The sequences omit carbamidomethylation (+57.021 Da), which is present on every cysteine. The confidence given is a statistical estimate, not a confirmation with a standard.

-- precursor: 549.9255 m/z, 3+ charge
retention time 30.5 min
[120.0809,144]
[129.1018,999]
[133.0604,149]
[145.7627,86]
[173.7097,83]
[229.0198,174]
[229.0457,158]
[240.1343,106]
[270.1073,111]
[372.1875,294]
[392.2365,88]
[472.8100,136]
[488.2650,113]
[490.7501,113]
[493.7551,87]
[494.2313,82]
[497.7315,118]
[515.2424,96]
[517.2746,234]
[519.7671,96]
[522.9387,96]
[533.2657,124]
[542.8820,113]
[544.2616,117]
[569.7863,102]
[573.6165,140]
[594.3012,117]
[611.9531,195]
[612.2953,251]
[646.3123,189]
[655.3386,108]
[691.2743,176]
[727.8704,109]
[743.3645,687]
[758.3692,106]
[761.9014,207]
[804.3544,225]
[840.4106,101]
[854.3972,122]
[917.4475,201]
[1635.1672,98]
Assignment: KM[Oxidation]NEDGLTPEQRVD
Assignment confidence: 90%
Also possible: none in contention
Calculated monoisotopic mass: 1646.7570 Da; Precursor error: -1.4 ppm; Backbone bonds with an ion: 5 of 13; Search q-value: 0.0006; Protein's organism: Homo sapiens; Measured neutral mass: 1646.755 Da; Order not shown by the fragments: K1-G6, Q11-D14
Fragment assignments: y6++ 372.19, y4 517.27, prec-NH3+++ 544.26, y5 646.31, b6 691.27, y6 743.36, b7 804.35

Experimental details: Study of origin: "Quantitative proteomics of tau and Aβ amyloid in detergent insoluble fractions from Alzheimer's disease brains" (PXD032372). organism=Homo sapiens. The sample: material: frontal cortex; clinical group: Alzheimer's disease. The protein sample was treated with Lys-N for digestion. Fragmentation by HCD; spectra measured on Orbitrap Eclipse.